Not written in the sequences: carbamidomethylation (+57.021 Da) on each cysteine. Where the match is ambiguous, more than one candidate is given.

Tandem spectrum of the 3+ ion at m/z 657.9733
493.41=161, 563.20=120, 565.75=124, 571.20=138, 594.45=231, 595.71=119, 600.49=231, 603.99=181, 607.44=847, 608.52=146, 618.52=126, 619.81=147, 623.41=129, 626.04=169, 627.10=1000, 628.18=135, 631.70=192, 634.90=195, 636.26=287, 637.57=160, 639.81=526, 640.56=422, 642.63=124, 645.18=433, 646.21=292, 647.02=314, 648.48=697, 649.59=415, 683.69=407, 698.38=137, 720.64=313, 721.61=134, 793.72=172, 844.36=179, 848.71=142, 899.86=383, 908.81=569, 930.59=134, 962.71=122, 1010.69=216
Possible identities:
1. GVETHEHGYNQLNGNFR, secure
Calculated mass: 1970.8983 Da
Bond coverage: 9 of 16
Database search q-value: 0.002
Protein match: Neprosin PEP catalytic domain-containing protein (SELMODRAFT_424167, D8SP15)
Residues: 138-154
Species: Selaginella moellendorffii
Specificity: one end was not made by the enzyme
Ions assigned:
493.41=161 (y4), 563.20=120 (n/a), 565.75=124 (n/a), 571.20=138 (n/a), 594.45=231 (n/a), 595.71=119 (n/a), 600.49=231 (n/a), 603.99=181 (n/a), 607.44=847 (y5), 608.52=146 (y5+i), 618.52=126 (n/a), 619.81=147 (n/a), 623.41=129 (n/a), 626.04=169 (n/a), 627.10=1000 (b11^2), 628.18=135 (n/a), 631.70=192 (n/a), 634.90=195 (n/a), 636.26=287 (n/a), 637.57=160 (n/a), 639.81=526 (n/a), 640.56=422 (n/a), 642.63=124 (n/a), 645.18=433 (n/a), 646.21=292 (n/a), 647.02=314 (n/a), 648.48=697 (n/a), 649.59=415 (n/a), 683.69=407 (b12^2), 698.38=137 (n/a), 720.64=313 (y6), 721.61=134 (y6+i), 793.72=172 (y13^2), 844.36=179 (y14^2), 848.71=142 (y7), 899.86=383 (b16^2), 908.81=569 (y15^2), 930.59=134 (n/a), 962.71=122 (y8), 1010.69=216 (b9)

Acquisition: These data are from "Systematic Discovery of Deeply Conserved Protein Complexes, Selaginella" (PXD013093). The sample is from Selaginella moellendorffii. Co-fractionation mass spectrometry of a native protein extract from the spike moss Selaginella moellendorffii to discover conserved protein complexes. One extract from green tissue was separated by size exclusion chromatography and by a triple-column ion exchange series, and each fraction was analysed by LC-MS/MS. Enzyme used for proteolysis: trypsin. Tandem mass spectra were obtained on Orbitrap Fusion Lumos. Fragments were measured at unit resolution, so match them within 0.5 m/z.